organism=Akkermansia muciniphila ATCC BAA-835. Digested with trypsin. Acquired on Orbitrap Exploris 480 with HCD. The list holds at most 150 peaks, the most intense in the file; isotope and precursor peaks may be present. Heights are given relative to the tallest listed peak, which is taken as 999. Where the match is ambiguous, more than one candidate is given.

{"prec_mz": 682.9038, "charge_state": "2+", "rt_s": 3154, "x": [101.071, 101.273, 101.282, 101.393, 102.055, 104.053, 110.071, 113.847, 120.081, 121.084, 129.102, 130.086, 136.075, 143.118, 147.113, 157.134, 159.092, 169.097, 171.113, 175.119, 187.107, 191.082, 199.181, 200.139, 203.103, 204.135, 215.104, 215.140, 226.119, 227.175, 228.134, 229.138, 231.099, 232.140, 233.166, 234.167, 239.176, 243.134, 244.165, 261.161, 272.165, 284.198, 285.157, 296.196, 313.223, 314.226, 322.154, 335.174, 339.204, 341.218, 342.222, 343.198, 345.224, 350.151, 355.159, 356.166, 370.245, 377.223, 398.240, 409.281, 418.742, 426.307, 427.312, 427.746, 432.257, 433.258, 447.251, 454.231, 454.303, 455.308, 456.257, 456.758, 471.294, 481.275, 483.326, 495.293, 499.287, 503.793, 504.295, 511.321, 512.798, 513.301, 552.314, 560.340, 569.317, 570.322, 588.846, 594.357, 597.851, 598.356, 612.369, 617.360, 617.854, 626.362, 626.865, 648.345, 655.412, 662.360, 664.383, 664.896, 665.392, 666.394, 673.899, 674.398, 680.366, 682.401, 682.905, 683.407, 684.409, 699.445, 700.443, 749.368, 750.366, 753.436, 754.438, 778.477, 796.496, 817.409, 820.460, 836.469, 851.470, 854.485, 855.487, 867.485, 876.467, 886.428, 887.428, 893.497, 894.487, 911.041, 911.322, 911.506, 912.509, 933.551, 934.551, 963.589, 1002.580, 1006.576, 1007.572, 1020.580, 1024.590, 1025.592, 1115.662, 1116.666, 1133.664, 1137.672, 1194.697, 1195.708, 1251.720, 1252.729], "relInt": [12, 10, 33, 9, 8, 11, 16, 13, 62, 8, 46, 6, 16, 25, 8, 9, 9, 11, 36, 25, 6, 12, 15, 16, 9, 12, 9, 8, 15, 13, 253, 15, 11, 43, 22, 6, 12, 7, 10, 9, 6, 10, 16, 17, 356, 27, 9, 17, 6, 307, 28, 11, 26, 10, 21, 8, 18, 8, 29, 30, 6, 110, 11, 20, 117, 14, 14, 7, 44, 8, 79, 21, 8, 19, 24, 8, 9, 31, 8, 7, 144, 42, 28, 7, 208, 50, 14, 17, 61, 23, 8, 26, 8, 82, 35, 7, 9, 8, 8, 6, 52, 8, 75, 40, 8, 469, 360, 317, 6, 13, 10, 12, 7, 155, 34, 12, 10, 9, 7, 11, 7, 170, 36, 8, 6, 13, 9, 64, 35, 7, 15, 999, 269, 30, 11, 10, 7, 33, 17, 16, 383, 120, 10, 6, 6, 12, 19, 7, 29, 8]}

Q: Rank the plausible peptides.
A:
1. LGGLIGTAIHSIGR [almost certain]

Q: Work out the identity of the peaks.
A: 110.071 immonium H; 143.118 a2; 171.113 b2; 175.119 y1; 199.181 internal LI-CO; 200.139 a3; 227.175 internal LI; 228.134 b3; 229.138 b3 iso1; 232.140 y2; 284.198 internal GLI; 313.223 a4; 314.226 a4 iso1; 341.218 b4; 342.222 b4 iso1; 343.198 internal IGTA; 345.224 y3; 377.223 y7++; 418.742 y8-H2O++; 426.307 a5; 427.312 a5 iso1; 427.746 y8++; 432.257 y4; 433.258 y4 iso1; 447.251 y9-H2O++; 454.303 b5; 455.308 b5 iso1; 456.257 y9++; 456.758 y9++ iso1; 483.326 a6; 503.793 y10-H2O++; 504.295 y10-H2O++ iso1; 511.321 b6; 512.798 y10++; 513.301 y10++ iso1; 560.340 y11-H2O++; 569.317 y5; 570.322 y5 iso1; 588.846 y12-H2O++; 594.357 b7-H2O; 597.851 y12++; 598.356 y12++ iso1; 612.369 b7; 617.360 y13-H2O++; 617.854 y13-NH3++; 626.362 y13++; 626.865 y13++ iso1; 664.383 y6-H2O; 665.392 b8-H2O; 666.394 b8-H2O iso1; 673.899 precursor-H2O++; 674.398 precursor-H2O++ iso1; 682.905 precursor++; 683.407 precursor++ iso1; 753.436 y7; 754.438 y7 iso1; 778.477 b9-H2O; 796.496 b9; 836.469 y8-H2O; 854.485 y8; 855.487 y8 iso1; 893.497 y9-H2O; 894.487 y9-NH3; 911.506 y9; 912.509 y9 iso1; 933.551 b10; 934.551 b10 iso1; 1002.580 b11-H2O; 1006.576 y10-H2O; 1007.572 y10-H2O iso1; 1020.580 b11; 1024.590 y10; 1025.592 y10 iso1; 1115.662 b12-H2O; 1116.666 b12-H2O iso1; 1133.664 b12; 1137.672 y11; 1194.697 y12; 1195.708 y12 iso1; 1251.720 y13; 1252.729 y13 iso1